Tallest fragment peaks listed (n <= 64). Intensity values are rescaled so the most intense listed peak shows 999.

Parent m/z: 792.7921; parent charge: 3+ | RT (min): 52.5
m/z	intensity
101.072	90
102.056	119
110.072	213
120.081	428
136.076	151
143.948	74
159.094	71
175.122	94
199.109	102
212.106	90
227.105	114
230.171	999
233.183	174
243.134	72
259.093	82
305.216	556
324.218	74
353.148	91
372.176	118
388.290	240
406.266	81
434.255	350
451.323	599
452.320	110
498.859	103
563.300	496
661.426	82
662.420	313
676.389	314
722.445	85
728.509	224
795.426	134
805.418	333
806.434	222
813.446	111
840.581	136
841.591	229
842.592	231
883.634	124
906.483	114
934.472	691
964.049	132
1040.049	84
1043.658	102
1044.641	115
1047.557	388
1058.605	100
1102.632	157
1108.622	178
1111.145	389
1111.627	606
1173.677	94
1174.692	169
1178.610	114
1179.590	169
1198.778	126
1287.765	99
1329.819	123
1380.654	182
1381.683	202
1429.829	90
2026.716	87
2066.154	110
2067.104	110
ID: [TMTpro]-EELEELMSDIK[TMTpro]K[TMTpro] - 0.99
PTMs: a TMTpro tag on the N-terminus, a TMTpro tag on K11 and a TMTpro tag on K12 | Molecular formula: C86[13C]21H181N17[15N]6O33S | Precursor error: +4.4 ppm | Share of listed intensity explained: 39% | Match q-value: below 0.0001 | Protein: Syntaxin-1A (Stx1a, O35526) | Residues: 73-84 | Species: Mus musculus | Residues the ladder does not order: S8-D9
Annotated peaks:
101.072	90	?
102.056	119	E immonium
110.072	213	?
120.081	428	?
136.076	151	?
143.948	74	?
159.094	71	?
175.122	94	?
199.109	102	?
212.106	90	?
227.105	114	?
230.171	999	?
233.183	174	?
243.134	72	?
259.093	82	?
305.216	556	intact tag
324.218	74	?
353.148	91	?
372.176	118	ELE internal
388.290	240	?
406.266	81	a1
434.255	350	b1
451.323	599	y1
452.320	110	?
498.859	103	y3^2
563.300	496	b2
661.426	82	DIK[TMTpro] internal
662.420	313	?
676.389	314	b3
722.445	85	?
728.509	224	?
795.426	134	?
805.418	333	b4
806.434	222	?
813.446	111	?
840.581	136	?
841.591	229	?
842.592	231	?
883.634	124	y2
906.483	114	a5
934.472	691	b5
964.049	132	?
1040.049	84	?
1043.658	102	?
1044.641	115	?
1047.557	388	b6
1058.605	100	?
1102.632	157	?
1108.622	178	?
1111.145	389	?
1111.627	606	?
1173.677	94	?
1174.692	169	?
1178.610	114	b7
1179.590	169	?
1198.778	126	y5
1287.765	99	?
1329.819	123	y6
1380.654	182	b9
1381.683	202	?
1429.829	90	?
2026.716	87	?
2066.154	110	?
2067.104	110	?

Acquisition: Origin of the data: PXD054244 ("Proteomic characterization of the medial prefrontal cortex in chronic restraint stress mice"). The sample material stems from Mus musculus. The sample: material: medial prefrontal cortex. Proteins were proteolysed with trypsin. Acquisition was done on Orbitrap Fusion Lumos.